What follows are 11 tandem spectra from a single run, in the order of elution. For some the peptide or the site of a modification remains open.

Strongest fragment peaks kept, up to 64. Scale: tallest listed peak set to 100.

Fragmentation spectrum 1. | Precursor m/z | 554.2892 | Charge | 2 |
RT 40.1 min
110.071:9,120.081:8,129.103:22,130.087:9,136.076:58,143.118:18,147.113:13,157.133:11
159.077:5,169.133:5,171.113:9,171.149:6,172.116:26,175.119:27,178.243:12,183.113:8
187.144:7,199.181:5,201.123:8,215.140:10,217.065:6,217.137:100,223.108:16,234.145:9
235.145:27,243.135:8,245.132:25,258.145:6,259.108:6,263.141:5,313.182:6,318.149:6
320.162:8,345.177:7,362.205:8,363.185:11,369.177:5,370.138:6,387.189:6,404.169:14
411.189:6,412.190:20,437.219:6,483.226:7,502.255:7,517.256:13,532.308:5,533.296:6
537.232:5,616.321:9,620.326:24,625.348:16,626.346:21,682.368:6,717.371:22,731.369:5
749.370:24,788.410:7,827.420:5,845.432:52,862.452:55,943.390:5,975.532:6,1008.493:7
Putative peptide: MIIESGIESK selected as M+1
P(correct): 90%
What each peak is:
ion	m/z
y1-H2O+	129.103
y1-NH3+	130.087
y1+	147.113
a2+	217.137
y2+	234.145
b2+	245.132
y5-H2O++	258.145
y3-H2O+	345.177
y3+	363.185
internal-IESG	387.189
y5+	533.296
y6+	620.326
y7+	749.370
y8-NH3+	845.432
y8+	862.452
y9+	975.532

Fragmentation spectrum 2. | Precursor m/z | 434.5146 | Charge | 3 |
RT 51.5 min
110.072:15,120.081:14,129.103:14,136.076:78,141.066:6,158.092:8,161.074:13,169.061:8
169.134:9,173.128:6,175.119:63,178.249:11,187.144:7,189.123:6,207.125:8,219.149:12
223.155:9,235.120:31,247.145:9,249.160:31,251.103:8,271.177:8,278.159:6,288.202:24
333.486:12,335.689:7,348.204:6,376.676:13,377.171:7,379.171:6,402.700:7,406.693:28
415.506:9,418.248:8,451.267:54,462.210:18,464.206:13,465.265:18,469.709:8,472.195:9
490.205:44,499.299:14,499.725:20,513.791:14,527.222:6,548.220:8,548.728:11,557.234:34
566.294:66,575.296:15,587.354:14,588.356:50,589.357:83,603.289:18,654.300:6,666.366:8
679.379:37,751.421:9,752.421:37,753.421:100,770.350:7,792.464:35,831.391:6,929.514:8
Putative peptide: GMDADAMVQVAR, carrying a calcium ion in place of two protons (+37.947 Da) at an undetermined site
P(correct): 35%
What each peak is:
ion	m/z
y1-NH3+	158.092
a2+	161.074
y1+	175.119
y9+++	333.486
y11+++	415.506
y8++	464.206
y9++	499.725
y10-NH3++	548.728
y10++	557.234

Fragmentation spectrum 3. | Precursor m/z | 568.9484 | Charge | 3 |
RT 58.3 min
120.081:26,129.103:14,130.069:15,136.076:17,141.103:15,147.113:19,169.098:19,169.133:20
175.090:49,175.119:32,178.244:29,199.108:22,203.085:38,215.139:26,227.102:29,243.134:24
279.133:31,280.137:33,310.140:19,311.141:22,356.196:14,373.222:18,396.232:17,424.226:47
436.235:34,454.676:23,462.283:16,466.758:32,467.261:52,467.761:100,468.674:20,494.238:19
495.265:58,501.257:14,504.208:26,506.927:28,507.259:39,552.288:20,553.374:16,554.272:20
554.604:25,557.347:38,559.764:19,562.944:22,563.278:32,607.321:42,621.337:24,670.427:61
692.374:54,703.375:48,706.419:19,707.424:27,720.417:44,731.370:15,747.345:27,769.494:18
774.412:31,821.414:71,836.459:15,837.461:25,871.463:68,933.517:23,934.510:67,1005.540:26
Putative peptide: ADSSTLEGHVLALPTR + a potassium ion in place of a proton (+37.956 Da) (site open)
P(correct): 40%
What each peak is:
ion	m/z
y1+	175.119
y3-NH3+	356.196
y3+	373.222
b9++	468.674
y14+++	506.927
y14+++ iso1	507.259
y5+	557.347
precursor-H2O+++	562.944
precursor-NH3+++	563.278
y6+	670.427
y7+	769.494

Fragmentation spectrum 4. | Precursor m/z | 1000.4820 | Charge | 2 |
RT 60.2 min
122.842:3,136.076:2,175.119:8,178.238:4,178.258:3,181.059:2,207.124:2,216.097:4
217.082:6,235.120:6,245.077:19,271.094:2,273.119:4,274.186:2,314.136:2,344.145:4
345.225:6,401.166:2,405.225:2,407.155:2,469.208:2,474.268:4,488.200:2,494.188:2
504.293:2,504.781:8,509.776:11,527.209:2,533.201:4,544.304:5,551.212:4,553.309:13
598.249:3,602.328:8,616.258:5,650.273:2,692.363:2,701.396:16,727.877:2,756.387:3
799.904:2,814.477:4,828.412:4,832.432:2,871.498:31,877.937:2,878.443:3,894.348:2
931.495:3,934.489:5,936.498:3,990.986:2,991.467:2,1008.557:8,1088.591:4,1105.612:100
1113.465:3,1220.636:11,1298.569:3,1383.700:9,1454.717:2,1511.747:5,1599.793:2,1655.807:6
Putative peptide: DEVGSGAYDPHGIVQEAVR selected as M+1
P(correct): 99%
What each peak is:
ion	m/z
imm(Y)	136.076
y1+	175.119
internal-PH-CO	207.124
internal-SGA	216.097
a2+	217.082
internal-PH	235.120
b2+	245.077
internal-GSGA	273.119
y2+	274.186
b3+	344.145
y3+	345.225
b4+	401.166
internal-PHGI	405.225
internal-GAYD	407.155
y4+	474.268
b5+	488.200
internal-PHGIV	504.293
y9++	504.781
b6-H2O+	527.209
y10-H2O++	544.304
y10++	553.309
b7-H2O+	598.249
y5+	602.328
b7+	616.258
y12++	692.363
y6+	701.396
y13++	727.877
y14++	756.387
y15++	799.904
y7+	814.477
y16++	828.412
y8+	871.498
y17++	877.937
y17++ iso1	878.443
b9+	894.348
precursor-H2O++	990.986
precursor-NH3++	991.467
y9+	1008.557
y10-NH3+	1088.591
y10+	1105.612
y11+	1220.636
b13+	1298.569
y12+	1383.700
y13+	1454.717
y14+	1511.747
y16+	1655.807

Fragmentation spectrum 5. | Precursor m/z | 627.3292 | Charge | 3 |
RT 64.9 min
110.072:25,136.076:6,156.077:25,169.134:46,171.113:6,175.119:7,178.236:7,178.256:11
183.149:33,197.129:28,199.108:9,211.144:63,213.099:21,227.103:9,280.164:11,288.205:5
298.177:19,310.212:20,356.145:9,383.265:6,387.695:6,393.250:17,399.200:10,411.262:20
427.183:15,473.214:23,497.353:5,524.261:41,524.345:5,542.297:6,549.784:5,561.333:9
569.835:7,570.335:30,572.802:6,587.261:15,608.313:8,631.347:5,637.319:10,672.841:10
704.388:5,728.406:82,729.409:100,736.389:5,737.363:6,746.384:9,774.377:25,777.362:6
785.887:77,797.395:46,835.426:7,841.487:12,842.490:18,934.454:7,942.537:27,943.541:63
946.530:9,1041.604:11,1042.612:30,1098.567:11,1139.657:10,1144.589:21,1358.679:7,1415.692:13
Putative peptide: IPVPEEAPLHPINPYGH
P(correct): 99%
What each peak is:
ion	m/z
imm(H)	110.072
imm(Y)	136.076
y1+	156.077
a2+	183.149
b2+	211.144
y2+	213.099
b3+	310.212
internal-PEE	356.145
y7++	399.200
internal-PEEA	427.183
y4+	473.214
y14+++	524.261
b10++	542.297
y10++	572.802
y5+	587.261
y11++	608.313
internal-PEEAPL	637.319
y12++	672.841
b13++	704.388
b7+	736.389
y13++	737.363
y14-NH3++	777.362
y14++	785.887
y7+	797.395
y15++	835.426
y8+	934.454
b9+	946.530
y10+	1144.589

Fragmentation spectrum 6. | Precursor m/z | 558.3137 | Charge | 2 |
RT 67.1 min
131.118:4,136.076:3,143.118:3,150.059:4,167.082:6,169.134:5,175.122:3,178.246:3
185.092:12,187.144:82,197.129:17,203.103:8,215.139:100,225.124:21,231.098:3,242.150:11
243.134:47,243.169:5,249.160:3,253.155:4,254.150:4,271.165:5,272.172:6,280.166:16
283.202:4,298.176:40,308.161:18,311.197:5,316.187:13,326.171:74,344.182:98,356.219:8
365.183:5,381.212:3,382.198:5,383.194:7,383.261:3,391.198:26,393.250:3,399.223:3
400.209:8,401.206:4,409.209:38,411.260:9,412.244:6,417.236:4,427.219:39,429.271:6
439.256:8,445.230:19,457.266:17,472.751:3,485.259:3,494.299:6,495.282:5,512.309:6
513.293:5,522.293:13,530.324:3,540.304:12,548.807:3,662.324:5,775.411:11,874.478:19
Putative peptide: LQVLNFEPR
P(correct): 55%
What each peak is:
ion	m/z
y1+	175.122
b2-NH3+	225.124
b2+	242.150
y2+	272.172
y5+	662.324
y6+	775.411
y7+	874.478

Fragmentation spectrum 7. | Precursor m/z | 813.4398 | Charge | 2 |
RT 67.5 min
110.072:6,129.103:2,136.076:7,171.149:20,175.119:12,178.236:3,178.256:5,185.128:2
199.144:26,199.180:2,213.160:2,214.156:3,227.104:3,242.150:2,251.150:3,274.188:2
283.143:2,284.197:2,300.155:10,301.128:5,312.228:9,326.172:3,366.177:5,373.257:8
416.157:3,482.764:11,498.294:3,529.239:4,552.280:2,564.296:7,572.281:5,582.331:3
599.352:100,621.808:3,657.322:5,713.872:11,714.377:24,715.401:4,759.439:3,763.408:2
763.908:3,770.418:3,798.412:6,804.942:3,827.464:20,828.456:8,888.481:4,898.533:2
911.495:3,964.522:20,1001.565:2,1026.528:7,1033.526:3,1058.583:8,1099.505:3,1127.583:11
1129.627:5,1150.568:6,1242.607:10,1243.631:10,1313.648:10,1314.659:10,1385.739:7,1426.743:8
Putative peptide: VVLADYHLDPEVVR selected as M+1
P(correct): 99%
What each peak is:
ion	m/z
imm(H)	110.072
imm(Y)	136.076
a2+	171.149
y1+	175.119
internal-LA	185.128
b2+	199.144
internal-VL	213.160
internal-PE	227.104
internal-HL	251.150
y2+	274.188
internal-VLA	284.197
internal-LAD	300.155
internal-YH	301.128
b3+	312.228
internal-LDP	326.172
internal-HLD	366.177
y3+	373.257
internal-DYH	416.157
y8++	482.764
b5+	498.294
internal-DYHL	529.239
y9++	564.296
y5-NH3+	582.331
y5+	599.352
y10++	621.808
y11++	657.322
y12++	713.872
y6+	714.377
y13++	763.408
y13++ iso1	763.908
a7+	770.418
b7+	798.412
y7+	827.464
b8+	911.495
y8+	964.522
b9+	1026.528
y9+	1127.583
y10+	1242.607
y11+	1313.648
y11+ iso1	1314.659
y12+	1426.743

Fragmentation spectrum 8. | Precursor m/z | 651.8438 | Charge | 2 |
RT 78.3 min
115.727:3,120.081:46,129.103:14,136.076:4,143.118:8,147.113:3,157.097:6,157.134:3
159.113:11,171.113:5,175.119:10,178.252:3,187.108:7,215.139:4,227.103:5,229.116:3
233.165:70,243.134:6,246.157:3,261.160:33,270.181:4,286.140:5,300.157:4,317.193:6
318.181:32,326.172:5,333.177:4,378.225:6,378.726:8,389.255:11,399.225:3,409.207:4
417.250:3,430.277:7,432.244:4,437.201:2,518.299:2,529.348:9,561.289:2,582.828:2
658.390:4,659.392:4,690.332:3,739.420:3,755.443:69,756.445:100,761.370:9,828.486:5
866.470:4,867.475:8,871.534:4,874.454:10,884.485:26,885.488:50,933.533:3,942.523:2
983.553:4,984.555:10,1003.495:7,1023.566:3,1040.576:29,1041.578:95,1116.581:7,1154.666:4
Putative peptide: SVLELAQ[Deamidated]EVGEK
P(correct): 90%
What each peak is:
ion	m/z
y1-H2O+	129.103
y1+	147.113
a2+	159.113
b2+	187.108
y3+	333.177
y4+	432.244
y5+	561.289
y6+	690.332
y7+	761.370
y8+	874.454
y9+	1003.495
y10+	1116.581

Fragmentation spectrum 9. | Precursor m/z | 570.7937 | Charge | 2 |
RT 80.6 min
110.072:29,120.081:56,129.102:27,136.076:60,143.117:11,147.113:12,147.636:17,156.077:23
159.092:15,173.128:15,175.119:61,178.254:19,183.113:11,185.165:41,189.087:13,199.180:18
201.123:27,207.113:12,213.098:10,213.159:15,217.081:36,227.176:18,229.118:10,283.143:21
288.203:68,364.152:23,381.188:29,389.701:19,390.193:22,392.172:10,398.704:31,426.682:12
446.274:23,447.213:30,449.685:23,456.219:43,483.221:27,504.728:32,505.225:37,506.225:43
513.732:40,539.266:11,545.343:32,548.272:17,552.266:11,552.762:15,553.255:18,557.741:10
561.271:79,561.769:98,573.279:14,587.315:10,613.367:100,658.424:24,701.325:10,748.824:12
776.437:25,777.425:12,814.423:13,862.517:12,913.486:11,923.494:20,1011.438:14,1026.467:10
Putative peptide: TDFYPLDIR selected as M+1
P(correct): 98%
What each peak is:
ion	m/z
imm(F)	120.081
imm(Y)	136.076
y1+	175.119
a2+	189.087
b2+	217.081
y2+	288.203
b3+	364.152
precursor-NH3++	561.769
y5+	613.367
y6+	776.437
y7+	923.494

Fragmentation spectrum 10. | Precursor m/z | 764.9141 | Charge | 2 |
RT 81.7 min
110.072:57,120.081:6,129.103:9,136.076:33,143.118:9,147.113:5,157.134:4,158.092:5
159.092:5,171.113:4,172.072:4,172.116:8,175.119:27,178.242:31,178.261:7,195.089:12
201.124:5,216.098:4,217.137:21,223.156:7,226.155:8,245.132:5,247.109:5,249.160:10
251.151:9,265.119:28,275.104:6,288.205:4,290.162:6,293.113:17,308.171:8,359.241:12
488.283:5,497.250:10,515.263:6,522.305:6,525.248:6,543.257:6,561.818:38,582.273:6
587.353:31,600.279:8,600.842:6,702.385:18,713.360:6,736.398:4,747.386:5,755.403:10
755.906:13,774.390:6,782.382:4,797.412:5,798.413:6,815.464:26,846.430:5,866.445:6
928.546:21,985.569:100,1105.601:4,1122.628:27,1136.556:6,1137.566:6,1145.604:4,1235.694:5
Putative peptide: EYLHGLIDVEALR selected as M+1
P(correct): 99%
What each peak is:
ion	m/z
imm(H)	110.072
imm(Y)	136.076
internal-GL-CO	143.118
y1-NH3+	158.092
internal-GL	171.113
y1+	175.119
internal-HG	195.089
internal-LH-CO	223.156
internal-LH	251.151
a2+	265.119
b2-H2O+	275.104
y2+	288.205
b2+	293.113
internal-LHG	308.171
y3+	359.241
y4+	488.283
a4+	515.263
b4-H2O+	525.248
b4+	543.257
y10++	561.818
b5-H2O+	582.273
y5+	587.353
b5+	600.279
y6+	702.385
b6+	713.360
precursor-H2O++	755.403
precursor-NH3++	755.906
y7+	815.464
y8+	928.546
y9+	985.569
y10-NH3+	1105.601
y10+	1122.628

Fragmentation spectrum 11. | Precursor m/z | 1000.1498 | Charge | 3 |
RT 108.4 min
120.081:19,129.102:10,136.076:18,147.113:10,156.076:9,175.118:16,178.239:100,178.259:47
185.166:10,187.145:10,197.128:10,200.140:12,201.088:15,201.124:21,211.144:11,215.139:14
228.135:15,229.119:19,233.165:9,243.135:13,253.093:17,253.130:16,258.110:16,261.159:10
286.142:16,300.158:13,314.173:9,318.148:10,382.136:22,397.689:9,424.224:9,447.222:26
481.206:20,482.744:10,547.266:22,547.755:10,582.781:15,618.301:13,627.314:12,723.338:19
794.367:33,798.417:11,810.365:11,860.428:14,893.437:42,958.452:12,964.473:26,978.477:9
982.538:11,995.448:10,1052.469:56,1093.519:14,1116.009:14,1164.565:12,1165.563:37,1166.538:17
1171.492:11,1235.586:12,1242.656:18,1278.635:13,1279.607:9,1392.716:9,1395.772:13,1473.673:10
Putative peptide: DHEVLEAVAEAAAGEN[Deamidated]LLLGNAEQENYK
P(correct): 50%
Other possibilities: DHEVLEAVAEAAAGENLLLGNAEQENYK selected as M+1 - 40%
What each peak is for the leading candidate:
ion	m/z
y1-H2O+	129.102
imm(Y)	136.076
y1+	147.113
internal-EA	201.088
internal-EV-CO	201.124
internal-LE-CO	215.139
internal-EV	229.119
internal-LE	243.135
b2+	253.093
internal-EQ	258.110
internal-EAV	300.158
internal-LEA	314.173
b3+	382.136
b7++	397.689
y3+	424.224
b8++	447.222
b4+	481.206
b9++	482.744
b10++	547.266
b11++	582.781
b12++	618.301
b6+	723.338
b7+	794.367
y6+	810.365
b8+	893.437
b9+	964.473
y8+	995.448
y9+	1052.469
b10+	1093.519
b11+	1164.565
y10+	1165.563
b12+	1235.586
y11+	1278.635
b25-NH3++	1279.607

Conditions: This one is from Moorella thermoacetica ATCC 39073. Sample details: strain: ATCC 39073. Protease: trypsin. Data were collected with HCD fragmentation on Orbitrap Fusion Lumos.